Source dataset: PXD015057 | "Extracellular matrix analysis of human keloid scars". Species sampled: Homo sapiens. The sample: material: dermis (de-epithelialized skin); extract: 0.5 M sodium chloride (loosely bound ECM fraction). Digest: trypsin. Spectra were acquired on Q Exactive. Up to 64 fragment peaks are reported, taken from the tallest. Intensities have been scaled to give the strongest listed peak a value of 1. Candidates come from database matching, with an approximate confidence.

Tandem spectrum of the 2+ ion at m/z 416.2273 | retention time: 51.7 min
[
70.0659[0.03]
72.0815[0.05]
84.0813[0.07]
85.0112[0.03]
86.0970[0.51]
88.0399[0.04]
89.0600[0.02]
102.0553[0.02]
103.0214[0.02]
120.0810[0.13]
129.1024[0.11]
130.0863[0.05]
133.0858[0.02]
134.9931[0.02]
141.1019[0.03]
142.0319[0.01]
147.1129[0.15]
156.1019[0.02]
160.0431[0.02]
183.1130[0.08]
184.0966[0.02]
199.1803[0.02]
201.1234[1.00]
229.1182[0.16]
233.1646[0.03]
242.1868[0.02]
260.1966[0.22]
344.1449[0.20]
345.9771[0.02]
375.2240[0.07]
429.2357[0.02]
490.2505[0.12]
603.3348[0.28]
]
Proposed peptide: DLIDDLK (confidence 0.50); else DLLDDLK (confidence 0.50)
Fragment annotation, taking the likeliest candidate: 84.0813 = K-17 immonium; 86.0970 = L/I immonium; 88.0399 = a1; 129.1024 = y1-18; 130.0863 = y1-17; 147.1129 = y1; 201.1234 = a2; 229.1182 = b2; 242.1868 = y2-18; 260.1966 = y2; 344.1449 = internal IDD; 375.2240 = y3; 490.2505 = y4; 603.3348 = y5